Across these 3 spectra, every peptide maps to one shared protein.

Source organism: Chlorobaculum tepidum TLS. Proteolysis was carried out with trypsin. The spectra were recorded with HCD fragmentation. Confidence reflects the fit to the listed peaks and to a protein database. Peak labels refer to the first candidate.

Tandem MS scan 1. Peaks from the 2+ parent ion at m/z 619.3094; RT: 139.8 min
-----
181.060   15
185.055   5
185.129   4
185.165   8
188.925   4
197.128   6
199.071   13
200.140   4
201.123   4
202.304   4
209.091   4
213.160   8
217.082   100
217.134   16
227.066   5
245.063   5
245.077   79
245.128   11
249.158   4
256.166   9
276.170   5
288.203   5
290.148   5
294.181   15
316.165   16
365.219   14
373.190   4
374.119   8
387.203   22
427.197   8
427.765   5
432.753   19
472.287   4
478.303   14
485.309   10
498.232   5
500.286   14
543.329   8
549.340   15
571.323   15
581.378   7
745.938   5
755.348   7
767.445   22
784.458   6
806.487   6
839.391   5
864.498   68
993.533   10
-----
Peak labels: {"a2": 217.08, "b2": 245.08, "y8": 864.50, "y7": 767.45, "internal PFAA": 387.20, "y8 2+": 432.75, "internal PF-CO": 217.13, "internal PFA": 316.17, "y5": 549.34, "internal PFAALA": 571.32, "y2": 294.18, "y4": 478.30, "y3": 365.22, "internal PFAAL": 500.29, "internal PF": 245.13, "y9": 993.53, "internal AAL": 256.17, "b3": 374.12, "internal FAA": 290.15, "y2-H2O": 276.17, "b2-H2O": 227.07, "internal AL": 185.13}
Suggested sequence: DEEPFAALAFK
Est. probability: 99%

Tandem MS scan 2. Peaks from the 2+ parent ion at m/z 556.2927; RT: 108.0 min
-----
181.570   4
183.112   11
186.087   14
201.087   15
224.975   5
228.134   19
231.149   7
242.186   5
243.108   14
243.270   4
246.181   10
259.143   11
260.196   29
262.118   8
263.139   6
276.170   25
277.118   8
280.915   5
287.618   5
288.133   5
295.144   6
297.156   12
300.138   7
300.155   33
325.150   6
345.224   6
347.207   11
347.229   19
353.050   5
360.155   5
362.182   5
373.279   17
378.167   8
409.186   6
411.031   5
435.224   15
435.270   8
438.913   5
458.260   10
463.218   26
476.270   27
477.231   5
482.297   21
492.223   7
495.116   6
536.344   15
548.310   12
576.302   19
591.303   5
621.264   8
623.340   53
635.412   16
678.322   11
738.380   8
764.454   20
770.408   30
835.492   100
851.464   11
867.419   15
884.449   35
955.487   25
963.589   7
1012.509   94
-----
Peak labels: {"y9": 1012.51, "y5": 623.34, "y7": 884.45, "y6": 770.41, "y4": 476.27, "y8": 955.49, "y3": 347.23, "b3": 228.13, "y7-NH3": 867.42, "internal GAN": 243.11, "y4-H2O": 458.26, "y2": 246.18, "internal FET": 378.17, "internal NFF": 409.19, "b4-NH3": 325.15, "internal FETV": 477.23, "internal FET-H2O": 360.16}
Suggested sequence: VGANFFETVK
Est. probability: 99%

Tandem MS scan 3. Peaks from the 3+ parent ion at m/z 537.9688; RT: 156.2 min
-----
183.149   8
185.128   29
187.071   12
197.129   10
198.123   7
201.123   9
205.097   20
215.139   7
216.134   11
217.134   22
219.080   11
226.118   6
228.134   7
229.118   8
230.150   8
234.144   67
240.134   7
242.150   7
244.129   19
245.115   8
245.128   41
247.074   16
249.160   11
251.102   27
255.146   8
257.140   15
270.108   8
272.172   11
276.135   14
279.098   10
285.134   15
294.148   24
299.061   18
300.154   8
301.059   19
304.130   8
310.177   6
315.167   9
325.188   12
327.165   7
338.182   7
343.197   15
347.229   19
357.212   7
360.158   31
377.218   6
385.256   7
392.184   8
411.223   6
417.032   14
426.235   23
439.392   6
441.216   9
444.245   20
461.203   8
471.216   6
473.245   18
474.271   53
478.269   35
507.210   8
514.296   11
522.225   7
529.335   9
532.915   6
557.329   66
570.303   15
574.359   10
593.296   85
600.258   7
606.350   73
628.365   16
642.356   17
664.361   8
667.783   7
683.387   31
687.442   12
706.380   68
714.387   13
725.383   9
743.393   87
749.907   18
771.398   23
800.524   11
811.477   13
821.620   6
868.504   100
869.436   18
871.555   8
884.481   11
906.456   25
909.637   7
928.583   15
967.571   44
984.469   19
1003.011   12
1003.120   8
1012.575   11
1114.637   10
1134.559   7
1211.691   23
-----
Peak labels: {"y7": 868.50, "y10 2+": 606.35, "y8": 967.57, "y5": 683.39, "b2": 185.13, "y10": 1211.69, "y13 2+": 749.91, "y4": 570.30, "y6": 811.48, "y12 2+": 714.39, "y9": 1114.64, "internal TDPF": 461.20}
Suggested sequence: IATDPFVGKLTFFR
Est. probability: 99%
Likely co-fragmented peptide: KDVTIADYLDMISK (3+, m/z 537.95): y2 234.14, b2 244.13, b3 343.20, y3 347.23, b4 444.25, y4 478.27, b5 557.33, y5 593.30, b6 628.37, y6 706.38, b7 743.39, b8 906.46, y8 984.47, b10 1134.56

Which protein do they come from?
Elongation factor G (fusA-1, Q8KAG9).

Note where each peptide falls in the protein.
VGANFFETVK (149-158), DEEPFAALAFK (313-323), IATDPFVGKLTFFR (324-337).

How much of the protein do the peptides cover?
In residues: 35 of 704, or 5%.